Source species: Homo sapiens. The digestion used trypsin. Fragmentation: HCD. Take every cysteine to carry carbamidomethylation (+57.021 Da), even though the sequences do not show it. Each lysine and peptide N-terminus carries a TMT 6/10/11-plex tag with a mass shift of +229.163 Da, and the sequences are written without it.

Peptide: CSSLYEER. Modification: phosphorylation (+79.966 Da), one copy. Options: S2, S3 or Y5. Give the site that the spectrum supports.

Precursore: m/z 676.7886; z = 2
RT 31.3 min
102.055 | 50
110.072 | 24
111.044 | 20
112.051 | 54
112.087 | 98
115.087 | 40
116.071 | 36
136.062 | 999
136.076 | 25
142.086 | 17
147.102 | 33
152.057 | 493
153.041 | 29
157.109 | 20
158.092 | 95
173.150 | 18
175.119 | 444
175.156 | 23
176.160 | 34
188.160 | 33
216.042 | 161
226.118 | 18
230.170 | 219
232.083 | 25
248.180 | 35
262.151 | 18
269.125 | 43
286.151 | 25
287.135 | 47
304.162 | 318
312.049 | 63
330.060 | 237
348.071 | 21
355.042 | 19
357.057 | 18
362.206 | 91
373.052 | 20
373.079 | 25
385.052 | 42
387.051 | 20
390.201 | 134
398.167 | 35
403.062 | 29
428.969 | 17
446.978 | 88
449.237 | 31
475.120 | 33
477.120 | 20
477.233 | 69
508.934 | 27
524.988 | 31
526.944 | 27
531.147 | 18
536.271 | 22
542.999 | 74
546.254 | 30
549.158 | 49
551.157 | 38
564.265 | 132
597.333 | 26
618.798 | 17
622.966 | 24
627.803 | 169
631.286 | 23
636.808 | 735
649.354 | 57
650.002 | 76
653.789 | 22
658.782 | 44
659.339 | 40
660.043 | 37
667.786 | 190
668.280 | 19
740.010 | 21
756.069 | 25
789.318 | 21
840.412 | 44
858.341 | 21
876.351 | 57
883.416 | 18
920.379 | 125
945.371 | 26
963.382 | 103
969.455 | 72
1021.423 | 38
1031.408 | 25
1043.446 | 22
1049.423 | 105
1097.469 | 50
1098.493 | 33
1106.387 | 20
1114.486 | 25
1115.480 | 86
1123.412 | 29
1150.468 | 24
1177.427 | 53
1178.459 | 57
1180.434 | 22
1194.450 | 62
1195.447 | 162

The site of modification is Y5; the peptide is CSSLY(ph)EER. The assignment to Y5 agrees with b_3 at 564.265 and y_5 at 789.318, while the assignment to S3 does not. The evidence from b_2 at 477.233, b_3 at 564.265 and y_6 at 876.351 fits Y5 and not S2.

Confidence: 0.90
Interpreted peaks:
immonium E 102.055
immonium R-NH3 112.087
immonium Y 136.076
y_1-H2O 157.109
y_1-NH3 158.092
y_1 175.119
immonium Y(ph) 216.042
cleaved tag 230.170
y_2-H2O 286.151
y_2-NH3 287.135
y_2 304.162
a_1 362.206
b_1 390.201
a_2 449.237
b_2 477.233
a_3 536.271
b_3-H2O 546.254
b_3 564.265
p-H3PO4^2 627.803
b_4-H2O 659.339
p-H2O^2 667.786
p-NH3^2 668.280
y_5 789.318
y_6-H2O 858.341
y_6 876.351
b_5 920.379
y_7-H2O 945.371
y_7 963.382
a_6 1021.423
b_6-H2O 1031.408
b_6 1049.423
a_7 1150.468
b_7 1178.459